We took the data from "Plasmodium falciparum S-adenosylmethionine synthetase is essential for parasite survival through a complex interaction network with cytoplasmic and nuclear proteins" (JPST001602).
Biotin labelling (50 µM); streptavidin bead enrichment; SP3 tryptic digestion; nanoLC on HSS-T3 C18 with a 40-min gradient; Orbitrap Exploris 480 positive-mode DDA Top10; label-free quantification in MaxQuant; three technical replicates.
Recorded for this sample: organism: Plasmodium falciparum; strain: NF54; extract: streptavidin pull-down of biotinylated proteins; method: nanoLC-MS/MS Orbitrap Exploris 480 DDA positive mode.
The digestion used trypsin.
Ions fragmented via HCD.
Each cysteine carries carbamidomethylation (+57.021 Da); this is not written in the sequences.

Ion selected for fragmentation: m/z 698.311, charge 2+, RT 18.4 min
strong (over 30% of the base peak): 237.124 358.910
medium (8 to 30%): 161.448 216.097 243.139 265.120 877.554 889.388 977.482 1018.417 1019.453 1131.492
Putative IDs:
- TYIEMESHEEK (strong)
Modified residues: none
Formula: C59H90N14O23S
Calculated monoisotopic mass: 1394.6024 Da
Explained intensity: 43%
Backbone bonds with an ion: 3 of 10
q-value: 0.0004
Neutral mass: 1394.607 Da
Order taken from the database: T1-Y2, M5-K11
Explained peaks: 889.39 (y7), 1018.42 (y8), 1131.49 (y9), 265.12 (b2), 237.12 (a2)